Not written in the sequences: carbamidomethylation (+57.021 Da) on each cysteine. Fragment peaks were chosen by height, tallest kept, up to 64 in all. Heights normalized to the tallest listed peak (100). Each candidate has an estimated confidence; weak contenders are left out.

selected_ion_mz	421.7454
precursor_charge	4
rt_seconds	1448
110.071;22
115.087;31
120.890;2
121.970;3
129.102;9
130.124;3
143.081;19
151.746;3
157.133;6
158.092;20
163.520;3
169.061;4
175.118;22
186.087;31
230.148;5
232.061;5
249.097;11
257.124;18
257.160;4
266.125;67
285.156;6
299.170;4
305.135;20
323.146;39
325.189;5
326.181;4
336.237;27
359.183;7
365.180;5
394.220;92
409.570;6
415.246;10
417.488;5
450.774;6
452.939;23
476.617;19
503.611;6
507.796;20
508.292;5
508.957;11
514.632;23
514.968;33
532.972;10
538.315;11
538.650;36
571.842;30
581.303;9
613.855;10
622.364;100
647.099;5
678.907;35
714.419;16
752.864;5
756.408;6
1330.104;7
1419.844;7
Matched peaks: 175.118: y1 +R; 336.237: y5^2+; 450.774: y7^2+ +ND; 507.796: y8^2+ +N; 571.842: y9^2+ +K; 622.364: y10^2+ +T; 415.246: y10^3+; 678.907: y11^2+ +I; 452.939: y11^3+; 714.419: y12^2+ +A; 476.617: y12^3+; 514.632: y13^3+ +N; 538.315: y14^3+ +A; 143.081: b2 +AA; 257.124: b3 +N; 158.092: y1-NH3; 613.855: y10-NH3^2+; 115.087: a2; 417.488: parent-NH3^4+; 186.087: internal AN; 230.148: internal TK; 299.170: internal NAI; 514.968: y13^3+ M+1
ID: AANAITKNNDLVRKR (prob. 0.99)
Mods: none; Monoisotopic mass: 1682.9540 Da; Precursor error: -0.9 ppm; Share of listed intensity explained: 54%; Order not shown by the fragments: N9-D10, L11-K14

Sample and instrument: Derived from Homo sapiens. Digested with trypsin. Peptides were fragmented with HCD.